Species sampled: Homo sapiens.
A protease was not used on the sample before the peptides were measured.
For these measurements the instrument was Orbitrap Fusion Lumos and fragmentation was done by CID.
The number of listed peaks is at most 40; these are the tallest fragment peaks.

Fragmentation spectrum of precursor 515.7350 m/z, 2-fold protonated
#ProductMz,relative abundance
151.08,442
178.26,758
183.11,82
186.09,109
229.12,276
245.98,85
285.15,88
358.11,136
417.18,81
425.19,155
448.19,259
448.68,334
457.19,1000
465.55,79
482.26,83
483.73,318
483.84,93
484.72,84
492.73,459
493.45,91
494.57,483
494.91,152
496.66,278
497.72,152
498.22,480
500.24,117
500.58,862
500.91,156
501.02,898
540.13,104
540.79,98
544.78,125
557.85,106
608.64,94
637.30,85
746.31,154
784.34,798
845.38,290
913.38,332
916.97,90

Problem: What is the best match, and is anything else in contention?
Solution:
1) GQVNHTM(ox)EV, probability 99%

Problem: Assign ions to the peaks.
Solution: 457.19 is b8++, 784.34 is b7+, 448.68 is b8-NH3++, 913.38 is b8+, 483.73 is parent-CH4SO++, 845.38 is y7+, 229.12 is y2-H2O+, 448.19 is b8-H2O++, 746.31 is y6+, 186.09 is b2+, 285.15 is b3+, 637.30 is b6+

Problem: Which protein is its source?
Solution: Protein NDRG4 (NDRG4, Q9ULP0), residues 342 to 350.

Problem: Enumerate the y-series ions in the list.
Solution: y6 and y7.

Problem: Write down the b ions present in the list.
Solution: b2, b3, b6, b7 and b8.

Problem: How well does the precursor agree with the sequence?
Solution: The m/z calculates to 515.7347, so the error is +0.5 ppm.